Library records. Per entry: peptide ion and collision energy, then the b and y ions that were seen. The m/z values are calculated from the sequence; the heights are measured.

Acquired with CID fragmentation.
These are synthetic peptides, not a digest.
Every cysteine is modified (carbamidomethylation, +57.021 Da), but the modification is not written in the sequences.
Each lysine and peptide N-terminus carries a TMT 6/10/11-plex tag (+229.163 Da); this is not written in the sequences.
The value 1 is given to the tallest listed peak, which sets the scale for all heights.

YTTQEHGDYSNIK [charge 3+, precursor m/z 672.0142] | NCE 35
(376.276,0.270) y1+
(393.234,0.020) b1+
(489.360,0.150) y2+
(494.281,0.030) b2+
(495.248,0.360) b6++
(523.759,0.120) b7++
(581.806,1.000) y8++
(595.329,0.040) b3+
(603.403,0.200) y3+
(646.328,0.020) y9++
(690.435,0.330) y4+
(706.320,0.080) b10++
(710.357,0.010) y10++
(723.387,0.120) b4+
(763.341,0.240) b11++
(811.405,0.050) y12++
(819.883,0.210) b12++
(852.430,0.370) b5+
(853.498,0.390) y5+
(968.525,0.110) y6+
(989.489,0.060) b6+
(1025.547,0.270) y7+
(1161.537,0.010) b8+
(1162.605,0.020) y8+

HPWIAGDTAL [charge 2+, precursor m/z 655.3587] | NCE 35
(304.187,0.015) y3+
(367.229,0.239) b1+
(417.745,0.075) b5++
(446.256,0.060) b6++
(476.235,0.030) y5+
(503.769,0.328) b7++
(547.272,0.134) y6+
(554.293,0.896) b8++
(589.811,1.000) b9++
(650.361,0.015) b3+
(763.445,0.328) b4+
(834.482,0.224) b5+
(891.504,0.045) b6+
(943.488,0.164) y9+
(1006.531,0.104) b7+

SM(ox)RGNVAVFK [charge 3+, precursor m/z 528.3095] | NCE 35
(188.642,0.017) y1++
(262.176,0.052) y2++
(310.673,0.121) b3++
(311.710,0.121) y3++
(339.184,0.017) b4++
(347.228,0.017) y4++
(376.276,0.586) y1+
(396.763,0.172) y5++
(445.739,0.224) b6++
(464.238,0.103) b2+
(481.258,0.379) b7++
(523.344,0.776) y2+
(530.792,0.034) b8++
(560.345,0.086) y8++
(604.326,0.293) b9++
(620.339,0.034) b3+
(622.413,1.000) y3+
(633.863,0.034) y9++
(677.360,0.345) b4+
(693.450,0.569) y4+
(791.403,0.017) b5+
(792.518,0.103) y5+
(890.472,0.034) b6+
(906.561,0.069) y6+
(961.509,0.034) b7+
(963.582,0.138) y7+
(1060.577,0.034) b8+

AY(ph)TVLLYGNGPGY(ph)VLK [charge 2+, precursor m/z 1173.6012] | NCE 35
(376.276,0.200) y1+
(489.360,0.080) y2+
(544.237,0.040) b2+
(588.428,0.100) y3+
(645.285,0.070) b3+
(688.844,0.030) y10++
(744.353,0.210) b4+
(745.386,0.050) y11++
(801.928,0.030) y12++
(831.458,0.080) y4+
(851.463,0.020) y13++
(857.437,0.550) b5+
(888.479,0.080) y5+
(901.986,0.020) y14++
(970.521,0.640) b6+
(985.532,0.240) y6+
(1023.501,0.040) y15++
(1042.554,0.350) y7+
(1133.584,1.000) b7+
(1156.596,0.250) y8+
(1190.606,0.050) b8+
(1213.618,0.440) y9+
(1304.649,0.260) b9+
(1361.670,0.130) b10+
(1376.681,0.410) y10+
(1458.723,0.020) b11+
(1489.765,0.270) y11+
(1515.745,0.040) b12+
(1602.849,0.140) y12+
(1701.918,0.040) y13+
(1758.774,0.040) b13+
(1802.965,0.020) y14+
(1857.843,0.050) b14+
(1970.927,0.140) b15+

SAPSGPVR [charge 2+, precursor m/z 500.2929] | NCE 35
(175.119,0.400) y1+
(214.634,0.020) y4++
(274.187,0.020) y2+
(306.677,0.110) y6++
(317.202,0.380) b1+
(342.195,0.330) y7++
(371.240,0.070) y3+
(388.239,0.490) b2+
(428.262,0.110) y4+
(485.292,0.340) b3+
(515.294,0.050) y5+
(572.324,0.270) b4+
(612.346,0.690) y6+
(629.346,1.000) b5+
(683.383,0.420) y7+
(726.398,0.040) b6+
(825.467,0.810) b7+

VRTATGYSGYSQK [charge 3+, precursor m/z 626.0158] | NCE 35
(188.642,0.010) y1++
(243.174,0.040) b2++
(252.671,0.030) y2++
(296.187,0.040) y3++
(329.239,0.030) b1+
(376.276,0.460) y1+
(377.718,0.070) y4++
(379.740,0.030) b5++
(408.250,0.090) b6++
(449.745,0.030) y6++
(485.340,0.010) b2+
(489.782,0.150) b7++
(504.334,0.400) y2+
(533.298,0.320) b8++
(559.788,0.020) y8++
(561.809,0.630) b9++
(586.387,0.020) b3+
(591.366,1.000) y3+
(610.311,0.060) y9++
(643.341,0.570) b10++
(657.424,0.030) b4+
(686.857,0.400) b11++
(696.354,0.030) y11++
(750.886,0.230) b12++
(754.430,0.160) y4+
(758.472,0.020) b5+
(774.404,0.070) y12++
(811.451,0.250) y5+
(815.494,0.100) b6+
(898.483,0.160) y6+
(978.557,0.120) b7+
(1061.547,0.020) y7+
(1065.589,0.060) b8+
(1118.568,0.020) y8+
(1122.610,0.150) b9+
(1285.674,0.050) b10+
(1372.706,0.020) b11+

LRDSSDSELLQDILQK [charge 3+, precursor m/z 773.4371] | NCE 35
(307.695,0.041) b3++
(343.254,0.233) b1+
(365.755,0.014) y4++
(376.276,0.726) y1+
(394.727,0.014) b5++
(452.240,0.205) b6++
(487.298,0.110) y6++
(495.756,0.041) b7++
(499.355,0.041) b2+
(504.334,0.274) y2+
(543.840,0.041) y7++
(560.278,0.315) b8++
(600.382,0.068) y8++
(614.382,0.151) b3+
(616.820,0.123) b9++
(617.418,0.521) y3+
(664.903,0.082) y9++
(673.362,0.356) b10++
(701.414,0.082) b4+
(708.419,0.151) y10++
(730.502,0.466) y4+
(737.391,1.000) b11++
(765.932,0.027) y11++
(788.446,0.027) b5+
(794.904,0.767) b12++
(809.448,0.082) y12++
(845.529,0.205) y5+
(851.446,0.534) b13++
(852.964,0.014) y13++
(903.473,0.123) b6+
(907.989,0.343) b14++
(910.478,0.055) y14++
(972.018,0.370) b15++
(973.588,0.233) y6+
(988.529,0.137) y15++
(990.505,0.027) b7+
(1086.672,0.068) y7+
(1119.548,0.055) b8+
(1232.632,0.041) b9+
(1345.716,0.068) b10+
(1415.831,0.068) y10+
(1473.775,0.027) b11+
(1701.886,0.014) b13+
(1704.922,0.027) y13+

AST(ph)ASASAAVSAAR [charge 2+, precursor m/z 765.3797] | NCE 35
(301.207,0.080) b1+
(366.704,0.010) y8++
(388.239,0.060) b2+
(404.225,0.050) y4+
(445.738,0.010) y10++
(503.294,0.030) y5+
(569.253,0.070) b3+
(571.764,0.020) y12++
(574.331,0.070) y6+
(615.280,0.020) y13++
(640.290,0.040) b4+
(645.368,0.070) y7+
(727.323,0.210) b5+
(732.400,0.670) y8+
(798.360,0.030) b6+
(803.437,0.130) y9+
(885.392,0.030) b7+
(890.469,0.220) y10+
(956.429,0.030) b8+
(961.506,1.000) y11+
(1027.466,0.040) b9+
(1126.534,0.050) b10+
(1142.520,0.020) y12+
(1213.566,0.010) b11+
(1229.552,0.030) y13+
(1355.641,0.050) b13+

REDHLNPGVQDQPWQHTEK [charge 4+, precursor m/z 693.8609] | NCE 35
(248.480,0.020) y4+++
(256.471,0.020) b4+++
(315.674,0.190) b3++
(372.216,0.040) y4++
(376.276,0.090) y1+
(384.204,0.030) b4++
(386.271,0.020) b1+
(428.230,0.010) y8+++
(440.746,0.030) b5++
(459.247,0.030) b10+++
(466.572,0.010) y9+++
(497.767,0.240) b6++
(505.318,0.120) y2+
(509.258,0.010) y10+++
(515.314,0.020) b2+
(529.285,0.020) y6++
(540.276,0.050) b12+++
(546.293,0.020) b7++
(561.288,0.020) y12+++
(572.627,0.030) b13+++
(574.804,0.070) b8++
(577.811,0.080) y7++
(593.639,0.130) y13+++
(606.366,0.240) y3+
(624.338,0.280) b9++
(630.341,0.200) b3+
(631.653,0.070) y14+++
(641.841,0.090) y8++
(669.348,0.040) y15+++
(677.340,0.080) b15+++
(699.354,0.010) y9++
(715.034,0.060) y16+++
(723.026,0.020) b16+++
(743.425,0.210) y4+
(745.881,1.000) b11++
(753.377,0.010) y17+++
(756.708,0.090) b17+++
(763.383,0.020) y10++
(767.400,0.020) b4+
(796.391,0.020) y18+++
(799.723,0.040) b18+++
(809.910,0.460) b12++
(812.918,0.040) y11++
(841.428,0.040) y12++
(858.437,0.020) b13++
(871.484,0.070) y5+
(880.484,0.070) b5+
(889.955,0.230) y13++
(946.976,0.030) y14++
(951.476,0.090) b14++
(994.527,0.090) b6+
(1015.506,0.160) b15++
(1057.563,0.020) y6+
(1072.048,0.130) y16++
(1154.616,0.020) y7+

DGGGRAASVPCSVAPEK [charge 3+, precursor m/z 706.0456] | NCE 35
(301.689,0.080) y3++
(336.685,0.020) b5++
(337.208,0.030) y4++
(345.197,0.100) b1+
(376.276,0.210) y1+
(407.722,0.020) b7++
(451.238,0.090) b8++
(500.772,0.110) b9++
(505.318,0.080) y2+
(516.262,0.020) b4+
(549.299,0.060) b10++
(558.800,0.090) y8++
(602.371,1.000) y3+
(629.314,0.130) b11++
(672.830,0.260) b12++
(673.408,0.600) y4+
(722.887,0.340) y12++
(743.400,0.010) b6+
(757.883,0.650) b14++
(772.477,0.070) y5+
(800.938,0.010) y13++
(806.409,0.010) b15++
(857.959,0.030) y15++
(859.509,0.090) y6+
(870.930,0.130) b16++
(886.470,0.130) y16++
(901.469,0.030) b8+
(1000.537,0.180) b9+
(1019.539,0.020) y7+
(1116.592,0.140) y8+
(1344.653,0.010) b12+
(1443.721,0.020) b13+
(1444.767,0.030) y12+
(1514.758,0.050) b14+

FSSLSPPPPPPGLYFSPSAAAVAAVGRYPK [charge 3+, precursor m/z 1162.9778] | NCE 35
(376.276,0.010) y1+
(377.239,0.010) b1+
(464.271,0.020) b2+
(473.328,0.020) y2+
(551.303,0.070) b3+
(636.392,0.040) y3+
(664.387,0.090) b4+
(701.922,0.020) y12++
(751.419,0.480) b5+
(793.964,0.040) y14++
(837.480,0.030) y15++
(848.472,0.330) b6+
(849.514,0.060) y5+
(911.015,0.040) y16++
(945.524,0.030) b7+
(948.583,0.020) y6+
(992.546,0.020) y17++
(1019.620,0.030) y7+
(1042.577,0.020) b8+
(1049.088,0.020) y18++
(1077.599,0.020) y19++
(1090.657,0.070) y8+
(1126.125,0.060) y20++
(1139.630,0.020) b9+
(1174.652,0.160) y21++
(1189.725,0.040) y9+
(1223.178,0.140) y22++
(1260.763,0.030) y10+
(1271.705,0.740) y23++
(1320.231,0.360) y24++
(1331.800,0.010) y11+
(1368.757,1.000) y25++
(1402.837,0.010) y12+
(1412.273,0.180) y26++
(1426.271,0.020) b27++
(1468.815,0.010) y27++
(1489.869,0.010) y13+
(1503.841,0.020) b13+
(1507.802,0.040) b28++
(1512.331,0.040) y28++
(1556.329,0.050) b29++
(1586.922,0.070) y14+
(1666.904,0.040) b14+
(1673.954,0.030) y15+
(1821.022,0.020) y16+
(1901.005,0.020) b16+
(1984.085,0.010) y17+